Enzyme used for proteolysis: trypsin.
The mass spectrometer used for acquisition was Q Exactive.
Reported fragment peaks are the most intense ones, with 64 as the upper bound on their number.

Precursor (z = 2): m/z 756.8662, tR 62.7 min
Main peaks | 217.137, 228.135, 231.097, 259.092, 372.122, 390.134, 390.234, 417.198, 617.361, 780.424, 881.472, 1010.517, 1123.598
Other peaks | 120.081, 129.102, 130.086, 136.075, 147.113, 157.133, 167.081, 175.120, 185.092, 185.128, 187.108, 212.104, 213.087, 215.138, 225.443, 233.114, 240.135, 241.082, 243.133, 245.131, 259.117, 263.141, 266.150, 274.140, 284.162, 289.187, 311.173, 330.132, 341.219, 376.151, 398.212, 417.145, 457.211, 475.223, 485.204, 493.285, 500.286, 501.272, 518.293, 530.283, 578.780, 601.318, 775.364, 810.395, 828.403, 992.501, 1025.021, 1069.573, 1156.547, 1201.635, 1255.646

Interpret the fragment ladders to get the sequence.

A precursor at m/z 756.8662 with charge 2+ means a neutral mass of 1511.718 Da.

Reading the y ions from the C-terminus, with water plus a proton (19.018) as the start:
y1 147.113: +128.095 = K
y3 289.187: +142.074 = a gap consistent with A + A
y4 390.234: +101.047 = T
y5 518.293: +128.059 = Q
y6 617.361: +99.068 = V
y7 780.424: +163.063 = Y
y8 881.472: +101.048 = T
y9 1010.517: +129.045 = E
y10 1123.598: +113.081 = L/I
From the last y ion up to MH+: 389.13 = a gap (residues unknown)

For the b series, read from the N-terminus and start from a proton (1.007):
b2 259.092: +258.085 = a gap consistent with E + E
b3 390.134: +131.042 = M

So far the sequence reads [258.085 Da]MLETYVQT[142.074 Da]K, with masses in place of the unread parts. Read L as L or I.

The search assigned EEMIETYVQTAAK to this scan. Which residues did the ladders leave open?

EE accounts for the 258.085 gap (calc. 258.085).
AA accounts for the 142.074 gap (calc. 142.074).
Whole peptide: calculated 1511.718 Da, measured 1511.718.

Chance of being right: 99%
Fragment assignments:
129.102  y1-H2O
130.086  y1-NH3
136.075  immonium Y
147.113  y1
215.138  int. IE-CO
217.137  int. MI-CO
228.135  int. VQ
231.097  a2
241.082  b2-H2O
243.133  int. IE
245.131  int. MI
259.092  b2
263.141  int. YV
289.187  y3
372.122  b3-H2O
390.134  b3
390.234  y4
475.223  int. MIET
485.204  b4-H2O
500.286  y5-H2O
501.272  y5-NH3
518.293  y5
617.361  y6
780.424  y7
881.472  y8
992.501  y9-H2O
1010.517  y9
1123.598  y10